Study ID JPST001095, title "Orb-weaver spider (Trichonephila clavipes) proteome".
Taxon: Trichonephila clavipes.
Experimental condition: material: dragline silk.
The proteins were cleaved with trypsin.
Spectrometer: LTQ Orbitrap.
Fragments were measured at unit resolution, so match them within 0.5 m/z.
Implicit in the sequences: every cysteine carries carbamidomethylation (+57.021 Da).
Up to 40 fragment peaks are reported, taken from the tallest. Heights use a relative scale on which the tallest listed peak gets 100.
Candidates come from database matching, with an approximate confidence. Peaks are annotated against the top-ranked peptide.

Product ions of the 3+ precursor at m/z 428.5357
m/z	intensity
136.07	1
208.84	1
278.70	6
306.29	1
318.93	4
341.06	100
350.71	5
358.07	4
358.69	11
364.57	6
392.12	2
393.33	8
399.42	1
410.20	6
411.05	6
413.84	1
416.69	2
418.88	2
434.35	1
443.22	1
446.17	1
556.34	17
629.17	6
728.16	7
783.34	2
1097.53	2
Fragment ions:
- y2 +MR, 306.29
- y3 +S, 393.33
- y4 +Y, 556.34
- y4²⁺, 278.70
- y9, 1097.53
- b6, 629.17
- b7²⁺ +V, 364.57
Proposed peptide: ADLVDDVYSMR, 99%
PTMs: none | Matched intensity: 23% | Bonds covered: 5 of 10 | Precursor neutral mass: 1282.585 Da